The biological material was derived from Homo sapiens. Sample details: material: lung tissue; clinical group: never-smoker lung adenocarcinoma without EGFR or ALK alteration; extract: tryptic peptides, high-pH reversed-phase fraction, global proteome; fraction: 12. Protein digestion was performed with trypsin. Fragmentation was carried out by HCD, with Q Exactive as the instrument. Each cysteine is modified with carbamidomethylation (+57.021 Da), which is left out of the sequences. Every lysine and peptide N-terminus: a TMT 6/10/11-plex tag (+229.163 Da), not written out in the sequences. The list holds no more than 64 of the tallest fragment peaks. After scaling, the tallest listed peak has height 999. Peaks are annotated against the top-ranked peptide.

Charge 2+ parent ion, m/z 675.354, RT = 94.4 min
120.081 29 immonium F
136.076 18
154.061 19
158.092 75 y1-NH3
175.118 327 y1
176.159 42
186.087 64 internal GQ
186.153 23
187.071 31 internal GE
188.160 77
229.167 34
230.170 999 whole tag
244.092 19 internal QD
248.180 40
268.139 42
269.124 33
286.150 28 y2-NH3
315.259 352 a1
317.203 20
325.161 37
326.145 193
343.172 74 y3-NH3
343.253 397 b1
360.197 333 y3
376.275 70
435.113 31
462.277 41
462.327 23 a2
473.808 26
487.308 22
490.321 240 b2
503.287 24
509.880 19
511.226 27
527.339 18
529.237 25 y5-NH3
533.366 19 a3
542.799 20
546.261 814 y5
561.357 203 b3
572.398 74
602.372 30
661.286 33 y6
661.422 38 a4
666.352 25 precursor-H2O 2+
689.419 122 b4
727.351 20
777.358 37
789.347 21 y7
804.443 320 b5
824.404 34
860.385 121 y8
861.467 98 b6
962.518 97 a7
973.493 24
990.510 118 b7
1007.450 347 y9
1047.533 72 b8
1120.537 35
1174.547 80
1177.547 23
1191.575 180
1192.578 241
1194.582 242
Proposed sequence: IFAQDGEGQR [0.99]
Mods: only the fixed ones
Calculated monoisotopic mass: 1348.6938 Da
Explained intensity: 74%
Backbone bonds with an ion: 9 of 9
Order taken from the database: none